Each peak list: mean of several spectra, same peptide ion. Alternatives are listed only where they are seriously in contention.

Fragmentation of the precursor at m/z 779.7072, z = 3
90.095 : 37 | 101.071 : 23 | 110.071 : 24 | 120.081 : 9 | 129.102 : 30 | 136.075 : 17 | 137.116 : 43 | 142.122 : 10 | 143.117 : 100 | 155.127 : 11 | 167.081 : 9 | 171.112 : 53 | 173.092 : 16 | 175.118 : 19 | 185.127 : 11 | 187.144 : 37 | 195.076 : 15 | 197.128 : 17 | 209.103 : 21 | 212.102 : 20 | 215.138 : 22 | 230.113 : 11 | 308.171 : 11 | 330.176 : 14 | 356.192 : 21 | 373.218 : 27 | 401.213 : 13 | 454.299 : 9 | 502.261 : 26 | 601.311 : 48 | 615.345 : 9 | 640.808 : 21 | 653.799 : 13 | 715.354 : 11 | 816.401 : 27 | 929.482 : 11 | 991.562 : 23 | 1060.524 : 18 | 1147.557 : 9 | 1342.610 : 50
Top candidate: AVITAT[GG]QMMESMITNPMPTR (90%)
PTMs: a diglycine remnant of ubiquitin on T6; Chemical formula: C96H165N27O32S4; Theoretical neutral mass: 2336.0997 Da; Intensity explained: 40%; Backbone bonds with an ion: 9 of 19; Source protein: Pyruvate kinase II (pykA, P21599); Position in protein: 279-298
Peak assignments:
175.118,y1+
373.218,y3+
601.311,y5+
715.354,y6+
816.401,y7+
929.482,y8+
1060.524,y9+
1147.557,y10+
171.112,b2+
356.192,y3-NH3+
143.117,a2+
101.071,imm Q

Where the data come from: The analysed material came from Escherichia coli. Fragmented by HCD.